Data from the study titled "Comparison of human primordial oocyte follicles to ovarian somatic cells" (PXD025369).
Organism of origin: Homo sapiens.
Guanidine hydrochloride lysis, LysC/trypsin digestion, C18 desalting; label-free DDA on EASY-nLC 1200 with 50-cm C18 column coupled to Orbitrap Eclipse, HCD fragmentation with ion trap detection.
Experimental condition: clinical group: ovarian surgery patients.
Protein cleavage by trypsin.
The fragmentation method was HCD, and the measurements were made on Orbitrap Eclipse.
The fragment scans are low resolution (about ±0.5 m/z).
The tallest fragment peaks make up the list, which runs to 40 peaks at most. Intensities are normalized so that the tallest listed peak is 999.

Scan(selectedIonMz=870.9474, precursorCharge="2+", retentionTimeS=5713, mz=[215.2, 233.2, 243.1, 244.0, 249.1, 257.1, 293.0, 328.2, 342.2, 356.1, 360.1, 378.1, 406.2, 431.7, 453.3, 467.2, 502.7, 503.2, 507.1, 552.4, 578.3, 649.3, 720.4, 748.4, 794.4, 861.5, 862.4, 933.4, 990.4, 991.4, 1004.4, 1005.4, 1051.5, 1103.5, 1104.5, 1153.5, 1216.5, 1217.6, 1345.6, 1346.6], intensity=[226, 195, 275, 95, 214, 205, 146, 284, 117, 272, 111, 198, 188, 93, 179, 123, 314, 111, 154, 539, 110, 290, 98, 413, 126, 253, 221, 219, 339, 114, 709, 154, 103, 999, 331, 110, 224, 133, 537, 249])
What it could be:
* VGAGAPVYM[+15.9949]AAVLEYLT (confident, 98%)
PTMs: oxidation on M9
Explained intensity: 60%
Bonds covered: 9 of 16
Precursor neutral mass: 1739.880 Da
Order taken from the database: V1-A5, Y8-A10, L16-T17
Assignments: 1103.5 b12, 1004.4 b11, 552.4 b7, 1345.6 b14, 1104.5 b12 M+1, 328.2 a5, 356.1 b5, 861.5 y8-H2O, 1346.6 b14 M+1, 215.2 y2-H2O, 1216.5 b13, 933.4 b10, 257.1 a4, 378.1 y3-H2O, 233.2 y2, 453.3 b6, 1005.4 b11 M+1, 1217.6 b13 M+1